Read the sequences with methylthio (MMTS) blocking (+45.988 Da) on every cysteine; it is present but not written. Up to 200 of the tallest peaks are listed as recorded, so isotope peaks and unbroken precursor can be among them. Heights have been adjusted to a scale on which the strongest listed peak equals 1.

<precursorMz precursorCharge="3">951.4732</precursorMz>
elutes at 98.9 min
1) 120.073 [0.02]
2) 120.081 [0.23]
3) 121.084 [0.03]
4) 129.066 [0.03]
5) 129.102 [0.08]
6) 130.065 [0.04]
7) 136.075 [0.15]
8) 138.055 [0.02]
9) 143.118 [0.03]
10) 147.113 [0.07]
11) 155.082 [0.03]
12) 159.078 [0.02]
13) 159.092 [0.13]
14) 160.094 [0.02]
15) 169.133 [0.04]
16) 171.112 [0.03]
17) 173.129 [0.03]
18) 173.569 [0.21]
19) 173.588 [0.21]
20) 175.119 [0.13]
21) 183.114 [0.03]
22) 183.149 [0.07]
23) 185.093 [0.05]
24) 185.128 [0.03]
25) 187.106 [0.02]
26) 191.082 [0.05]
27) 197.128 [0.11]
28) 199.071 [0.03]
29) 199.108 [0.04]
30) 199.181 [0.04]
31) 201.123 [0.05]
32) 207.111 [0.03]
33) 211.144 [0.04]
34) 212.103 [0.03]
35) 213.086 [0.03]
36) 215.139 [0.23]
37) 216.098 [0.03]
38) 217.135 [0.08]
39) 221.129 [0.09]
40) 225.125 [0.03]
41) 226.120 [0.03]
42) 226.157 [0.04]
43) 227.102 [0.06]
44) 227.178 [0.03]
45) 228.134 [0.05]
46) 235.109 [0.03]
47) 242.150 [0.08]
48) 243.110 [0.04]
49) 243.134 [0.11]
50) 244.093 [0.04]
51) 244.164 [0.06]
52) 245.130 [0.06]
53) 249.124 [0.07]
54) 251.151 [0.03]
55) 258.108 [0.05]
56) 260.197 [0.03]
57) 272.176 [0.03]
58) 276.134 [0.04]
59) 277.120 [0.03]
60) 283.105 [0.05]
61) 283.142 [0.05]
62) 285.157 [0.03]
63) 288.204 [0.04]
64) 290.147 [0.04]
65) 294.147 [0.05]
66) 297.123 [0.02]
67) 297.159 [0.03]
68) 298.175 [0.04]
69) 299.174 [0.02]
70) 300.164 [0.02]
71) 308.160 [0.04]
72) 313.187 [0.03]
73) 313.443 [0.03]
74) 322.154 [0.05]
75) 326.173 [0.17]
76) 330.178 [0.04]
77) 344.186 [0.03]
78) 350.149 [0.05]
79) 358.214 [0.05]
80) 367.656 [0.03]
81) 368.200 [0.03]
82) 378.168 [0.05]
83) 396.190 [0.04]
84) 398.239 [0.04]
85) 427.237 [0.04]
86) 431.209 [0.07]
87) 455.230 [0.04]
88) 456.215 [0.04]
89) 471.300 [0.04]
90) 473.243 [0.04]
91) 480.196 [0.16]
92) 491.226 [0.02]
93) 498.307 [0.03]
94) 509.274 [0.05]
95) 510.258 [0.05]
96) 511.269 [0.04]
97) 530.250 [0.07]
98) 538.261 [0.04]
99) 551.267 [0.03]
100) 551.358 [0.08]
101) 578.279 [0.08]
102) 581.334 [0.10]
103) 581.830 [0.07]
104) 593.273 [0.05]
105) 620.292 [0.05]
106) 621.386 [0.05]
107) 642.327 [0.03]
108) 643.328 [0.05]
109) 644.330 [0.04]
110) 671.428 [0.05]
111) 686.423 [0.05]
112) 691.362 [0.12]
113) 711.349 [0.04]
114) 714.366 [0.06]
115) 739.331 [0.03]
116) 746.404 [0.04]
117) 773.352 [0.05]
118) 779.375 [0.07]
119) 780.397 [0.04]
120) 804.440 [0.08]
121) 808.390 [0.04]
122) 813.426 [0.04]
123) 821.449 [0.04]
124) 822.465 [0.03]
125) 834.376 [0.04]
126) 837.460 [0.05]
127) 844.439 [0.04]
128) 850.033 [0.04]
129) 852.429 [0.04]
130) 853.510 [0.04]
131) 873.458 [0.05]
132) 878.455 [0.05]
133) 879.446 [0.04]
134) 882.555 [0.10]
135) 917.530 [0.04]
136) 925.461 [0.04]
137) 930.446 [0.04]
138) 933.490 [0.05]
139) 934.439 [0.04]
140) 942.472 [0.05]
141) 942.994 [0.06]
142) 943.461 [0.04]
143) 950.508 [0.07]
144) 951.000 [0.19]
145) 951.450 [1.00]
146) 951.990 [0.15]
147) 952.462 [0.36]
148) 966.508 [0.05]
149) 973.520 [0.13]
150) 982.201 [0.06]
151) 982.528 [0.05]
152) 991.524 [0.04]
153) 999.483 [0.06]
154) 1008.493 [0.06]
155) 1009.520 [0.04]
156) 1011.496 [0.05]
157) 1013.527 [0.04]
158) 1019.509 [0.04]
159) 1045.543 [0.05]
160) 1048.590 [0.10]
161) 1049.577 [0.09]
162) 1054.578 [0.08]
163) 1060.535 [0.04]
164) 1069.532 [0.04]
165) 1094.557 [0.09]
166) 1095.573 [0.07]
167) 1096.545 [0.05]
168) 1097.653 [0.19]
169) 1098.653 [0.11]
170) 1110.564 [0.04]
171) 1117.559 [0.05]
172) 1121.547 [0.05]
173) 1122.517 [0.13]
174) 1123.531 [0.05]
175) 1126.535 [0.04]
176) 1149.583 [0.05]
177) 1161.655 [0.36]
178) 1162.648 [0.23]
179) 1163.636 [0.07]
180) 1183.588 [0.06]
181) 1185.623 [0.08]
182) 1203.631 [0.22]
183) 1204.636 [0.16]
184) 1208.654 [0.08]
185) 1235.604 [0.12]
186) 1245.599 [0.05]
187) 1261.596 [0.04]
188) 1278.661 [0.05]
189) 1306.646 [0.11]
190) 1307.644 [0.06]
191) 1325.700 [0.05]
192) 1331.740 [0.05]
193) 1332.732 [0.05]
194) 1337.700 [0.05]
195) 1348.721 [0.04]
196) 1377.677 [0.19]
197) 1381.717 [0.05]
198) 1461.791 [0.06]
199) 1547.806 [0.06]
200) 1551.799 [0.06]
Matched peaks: 147.11 -> y1 +K, 294.15 -> y2 +M(ox), 431.21 -> y3 +H, 578.28 -> y4 +F, 691.36 -> y5 +L, 804.44 -> y6 +I, 917.53 -> y7 +L, 1161.66 -> y9 +PF, 581.33 -> y9^2, 1331.74 -> y11 +GL, 243.13 -> b2 +EI, 344.19 -> b3 +T, 620.29 -> b5 +FE, 129.10 -> y1-H2O, 277.12 -> y2-NH3, 1097.65 -> y9-CH4SO, 225.13 -> b2-H2O, 326.17 -> b3-H2O, 473.24 -> b4-H2O, 773.35 -> b7-H2O, 215.14 -> a2, 358.21 -> internal LPF, 378.17 -> internal TFE, 471.30 -> internal LPFL, 120.08 -> imm F, 121.08 -> imm F+i, 581.83 -> y9^2+i, 1098.65 -> y9-CH4SO+i, 1162.65 -> y9+i, 1332.73 -> y11+i
Putative peptide: EITFENGEELTEEGLPFLILFHM(ox)K
Confidence: good
Precursor error: -0.4 ppm; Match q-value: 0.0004; Source protein: Endoplasmic reticulum resident protein 44 (Erp44, Q9D1Q6); Residues: 247-270; Organism: Mus musculus; Stretches of unproven order: E1-I2, F4-E5, N6-E13, G14-L15, P16-F17

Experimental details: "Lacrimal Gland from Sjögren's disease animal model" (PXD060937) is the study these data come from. Material from Mus musculus was analysed. Protease used: trypsin. The measurements used Orbitrap Fusion ETD as the mass spectrometer and HCD for fragmentation.